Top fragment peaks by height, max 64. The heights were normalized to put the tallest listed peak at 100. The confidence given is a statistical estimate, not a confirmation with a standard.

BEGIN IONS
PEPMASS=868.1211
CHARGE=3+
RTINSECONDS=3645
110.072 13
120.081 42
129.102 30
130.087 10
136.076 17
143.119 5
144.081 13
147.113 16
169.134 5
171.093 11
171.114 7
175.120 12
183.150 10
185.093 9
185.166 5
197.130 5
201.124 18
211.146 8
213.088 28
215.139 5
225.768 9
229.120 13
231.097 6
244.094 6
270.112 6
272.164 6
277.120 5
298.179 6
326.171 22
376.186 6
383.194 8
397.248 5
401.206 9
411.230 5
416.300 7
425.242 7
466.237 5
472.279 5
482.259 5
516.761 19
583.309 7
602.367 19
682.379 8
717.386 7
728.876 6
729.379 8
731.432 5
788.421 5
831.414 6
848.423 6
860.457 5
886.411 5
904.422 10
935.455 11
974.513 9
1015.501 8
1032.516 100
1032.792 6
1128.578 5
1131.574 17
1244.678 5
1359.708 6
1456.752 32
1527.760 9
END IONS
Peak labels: y1 +K at 147.113, y3 +IR at 416.300, y5 +GE at 602.367, y6 +D at 717.386, y7 +M at 848.423, y8 +S at 935.455, y9 +P at 1032.516, y9(2+) at 516.761, y10 +V at 1131.574, y11 +I at 1244.678, y12 +D at 1359.708, y13 +P at 1456.752, y13(2+) at 728.876, y14 +A at 1527.760, b2 +LG at 171.114, b3 +T at 272.164, b4 +E at 401.206, y1-18 at 129.102, y1-17 at 130.087, y7-17 at 831.414, y9-17 at 1015.501, b4-18 at 383.194, b5-18 at 482.259, b6-18 at 583.309, b7-18 at 682.379, b11-18 at 1128.578, a2 at 143.119, int VP-28 at 169.134, int PS at 185.093, int VP at 197.130, int VT at 201.124, int PD at 213.088, int EV at 229.120, int TE at 231.097, int EF at 277.120, int PDI at 326.171, int VEF at 376.186, int IVPS at 397.248, int PDIV at 425.242, Imm-F at 120.081, y13(2+) 13C at 729.379
Sequence: LGTEVTVVEFAPDIVPSMDGEIRK
Assignment confidence: almost certain
Chemical formula: C115H188N28O38S; Theoretical neutral mass: 2601.3360 Da; Mass error: +2.1 ppm; Intensity explained: 75%; Observed mass: 2601.341 Da; Order taken from the database: L1-G2, V5-F10, G20-E21, I22-R23

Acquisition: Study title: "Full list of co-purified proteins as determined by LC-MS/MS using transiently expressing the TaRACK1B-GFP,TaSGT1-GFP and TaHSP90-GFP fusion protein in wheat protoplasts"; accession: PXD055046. Biological source: Triticum aestivum. Protease: trypsin. Ions fragmented via HCD.